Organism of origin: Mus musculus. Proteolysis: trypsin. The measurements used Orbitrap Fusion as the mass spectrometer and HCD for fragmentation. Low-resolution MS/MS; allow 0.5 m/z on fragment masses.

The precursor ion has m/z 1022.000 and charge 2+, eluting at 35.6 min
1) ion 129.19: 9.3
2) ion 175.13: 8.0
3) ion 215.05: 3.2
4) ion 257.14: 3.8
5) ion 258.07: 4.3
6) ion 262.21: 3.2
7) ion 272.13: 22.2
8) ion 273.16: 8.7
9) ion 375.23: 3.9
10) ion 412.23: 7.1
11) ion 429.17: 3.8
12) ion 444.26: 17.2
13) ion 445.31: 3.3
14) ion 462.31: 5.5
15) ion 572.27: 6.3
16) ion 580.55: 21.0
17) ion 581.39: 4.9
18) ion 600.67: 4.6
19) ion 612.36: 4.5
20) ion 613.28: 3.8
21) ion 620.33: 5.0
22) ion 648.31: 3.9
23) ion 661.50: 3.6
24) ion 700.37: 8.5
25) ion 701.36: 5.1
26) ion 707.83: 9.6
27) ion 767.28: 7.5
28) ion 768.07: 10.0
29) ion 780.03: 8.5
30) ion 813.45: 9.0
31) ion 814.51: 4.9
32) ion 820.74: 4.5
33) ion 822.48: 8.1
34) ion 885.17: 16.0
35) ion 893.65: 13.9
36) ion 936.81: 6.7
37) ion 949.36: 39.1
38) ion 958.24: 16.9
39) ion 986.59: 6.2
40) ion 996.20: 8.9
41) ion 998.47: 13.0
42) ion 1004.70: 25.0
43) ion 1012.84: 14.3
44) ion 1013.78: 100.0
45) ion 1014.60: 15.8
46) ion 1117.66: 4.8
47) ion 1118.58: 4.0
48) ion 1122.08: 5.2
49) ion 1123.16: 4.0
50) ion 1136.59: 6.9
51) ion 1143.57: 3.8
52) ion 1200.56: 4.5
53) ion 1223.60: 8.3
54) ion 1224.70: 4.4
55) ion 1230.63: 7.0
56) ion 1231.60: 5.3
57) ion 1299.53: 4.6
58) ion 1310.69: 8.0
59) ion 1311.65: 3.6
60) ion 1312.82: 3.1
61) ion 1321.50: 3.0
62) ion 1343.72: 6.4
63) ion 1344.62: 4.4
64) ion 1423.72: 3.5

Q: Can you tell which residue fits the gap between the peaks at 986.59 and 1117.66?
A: A residue mass of 131.04, that of methionine (M), matches the observed gap of 131.07.

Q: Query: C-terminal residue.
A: The residue is lysine (K).

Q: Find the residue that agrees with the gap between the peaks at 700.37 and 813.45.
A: The gap equals 113.08 and corresponds to leucine or isoleucine (L/I), which has a residue mass of 113.08.

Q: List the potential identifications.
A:
1. RATDNGLEEMILSSNHQK, very high

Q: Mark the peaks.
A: b17 2+ (949.36) | b4 (444.26) | b16 2+ (885.17) | precursor-H2O 2+ (1012.84) | a1 or y1-H2O (129.19) | y7 (813.45) | y6 (700.37) | y3 (412.23) | b11 (1230.63) | b12 (1343.72) | b9 (986.59) | b11 M+1 (1231.60) | y7 M+1 (814.51) | b10 (1117.66) | b12 M+1 (1344.62) | y2-NH3 (258.07) | b10 M+1 (1118.58) | y2-H2O (257.14) | b4 M+1 (445.31)

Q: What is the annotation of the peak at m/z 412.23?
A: The annotation at m/z 412.23 is y3, which stands for the last 3 residues (HQK), charge 1+.

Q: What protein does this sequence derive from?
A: Zinc finger CCCH-type antiviral protein 1 (Zc3hav1, Q3UPF5), residues 413 to 430.